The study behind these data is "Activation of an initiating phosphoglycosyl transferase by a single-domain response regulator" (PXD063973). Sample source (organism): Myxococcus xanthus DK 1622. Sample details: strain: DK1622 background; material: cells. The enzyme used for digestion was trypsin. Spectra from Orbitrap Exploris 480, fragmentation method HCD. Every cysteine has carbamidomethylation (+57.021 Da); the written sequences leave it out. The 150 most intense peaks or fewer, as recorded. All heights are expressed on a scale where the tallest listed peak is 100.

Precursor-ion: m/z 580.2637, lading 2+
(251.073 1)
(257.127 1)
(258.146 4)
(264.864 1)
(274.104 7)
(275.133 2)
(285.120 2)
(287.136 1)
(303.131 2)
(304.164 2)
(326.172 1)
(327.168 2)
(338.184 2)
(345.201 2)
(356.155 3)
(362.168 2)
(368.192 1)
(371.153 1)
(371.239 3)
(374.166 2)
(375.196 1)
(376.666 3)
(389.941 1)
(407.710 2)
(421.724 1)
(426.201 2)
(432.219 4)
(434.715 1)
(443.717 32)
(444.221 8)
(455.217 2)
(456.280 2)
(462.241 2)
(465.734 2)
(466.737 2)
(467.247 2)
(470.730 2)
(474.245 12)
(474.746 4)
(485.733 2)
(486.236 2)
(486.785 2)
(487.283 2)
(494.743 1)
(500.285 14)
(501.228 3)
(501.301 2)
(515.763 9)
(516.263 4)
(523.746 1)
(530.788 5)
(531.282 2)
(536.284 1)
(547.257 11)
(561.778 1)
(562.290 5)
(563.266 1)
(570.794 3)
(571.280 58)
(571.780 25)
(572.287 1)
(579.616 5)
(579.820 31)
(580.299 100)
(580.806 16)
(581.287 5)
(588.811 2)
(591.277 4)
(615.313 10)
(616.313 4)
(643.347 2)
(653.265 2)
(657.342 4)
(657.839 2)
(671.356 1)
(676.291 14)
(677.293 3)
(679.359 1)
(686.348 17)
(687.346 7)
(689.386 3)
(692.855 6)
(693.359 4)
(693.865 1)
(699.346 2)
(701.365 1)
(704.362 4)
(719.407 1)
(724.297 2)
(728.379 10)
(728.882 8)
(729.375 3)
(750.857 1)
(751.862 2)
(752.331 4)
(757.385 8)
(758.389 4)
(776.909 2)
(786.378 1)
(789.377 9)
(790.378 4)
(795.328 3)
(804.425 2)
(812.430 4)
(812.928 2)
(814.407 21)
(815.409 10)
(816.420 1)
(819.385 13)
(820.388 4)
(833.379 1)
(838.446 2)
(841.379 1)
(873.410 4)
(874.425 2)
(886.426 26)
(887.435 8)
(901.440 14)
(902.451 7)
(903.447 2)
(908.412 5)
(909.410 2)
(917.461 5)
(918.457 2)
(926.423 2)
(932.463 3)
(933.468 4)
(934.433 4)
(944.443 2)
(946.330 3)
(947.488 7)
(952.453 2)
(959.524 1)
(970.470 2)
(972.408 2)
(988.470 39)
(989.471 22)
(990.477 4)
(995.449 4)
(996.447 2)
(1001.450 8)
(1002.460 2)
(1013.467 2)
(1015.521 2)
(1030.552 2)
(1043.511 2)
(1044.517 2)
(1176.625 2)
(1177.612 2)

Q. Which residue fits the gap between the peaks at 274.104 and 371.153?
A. The spacing of 97.049 matches proline (P), whose residue mass is 97.053.

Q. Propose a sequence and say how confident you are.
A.
1) SADPLEDQER | 0.99

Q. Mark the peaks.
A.
304.164	y2+
432.219	y3+
547.257	y4+
676.291	y5+
789.377	y6+
886.426	y7+
443.717	y7++
1001.450	y8+
501.228	y8++
274.104	b3+
371.153	b4+
287.136	y2-NH3+
434.715	y7-H2O++
326.172	internal DPL
455.217	internal DPLE
444.221	y7++ iso1
677.293	y5+ iso1
790.378	y6+ iso1
887.435	y7+ iso1
1002.460	y8+ iso1